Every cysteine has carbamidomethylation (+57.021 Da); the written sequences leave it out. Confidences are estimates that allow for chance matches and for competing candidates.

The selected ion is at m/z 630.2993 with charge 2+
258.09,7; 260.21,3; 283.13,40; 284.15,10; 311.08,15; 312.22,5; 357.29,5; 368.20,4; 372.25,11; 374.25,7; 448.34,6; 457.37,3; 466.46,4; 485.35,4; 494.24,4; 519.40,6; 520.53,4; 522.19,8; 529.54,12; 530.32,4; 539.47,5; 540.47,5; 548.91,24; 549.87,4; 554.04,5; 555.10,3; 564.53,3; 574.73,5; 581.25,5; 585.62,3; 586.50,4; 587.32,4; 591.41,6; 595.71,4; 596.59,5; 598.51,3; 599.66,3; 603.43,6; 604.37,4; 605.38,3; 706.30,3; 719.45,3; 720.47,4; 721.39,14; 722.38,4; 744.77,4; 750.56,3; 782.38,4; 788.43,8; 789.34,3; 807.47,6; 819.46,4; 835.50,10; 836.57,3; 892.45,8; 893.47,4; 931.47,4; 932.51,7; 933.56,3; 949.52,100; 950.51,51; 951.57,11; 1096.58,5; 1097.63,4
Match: YFGGNSDASTIK
Estimated confidence: high
Other possibilities: none in contention
Modified residues: none
Backbone bonds with an ion: 8 of 11
Cleavage: one end was not made by the enzyme
Residues whose order the peaks leave open: S6-D7, S9-T10, I11-K12
Peak annotations: 260.21 y2, 283.13 a2, 311.08 b2, 368.20 b3, 448.34 y4, 519.40 y5, 522.19 b5-NH3, 548.91 y11^2+, 721.39 y7, 722.38 y7 iso1, 835.50 y8, 836.57 y8 iso1, 892.45 y9, 893.47 y9 iso1, 931.47 y10-H2O, 932.51 y10-NH3, 933.56 y10-NH3 iso1, 949.52 y10, 950.51 y10 iso1

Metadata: The enzyme used for digestion was trypsin. Fragment spectra were generated by CID and measured on LTQ Orbitrap Velos. Expect fragment mass errors of up to 0.5 m/z.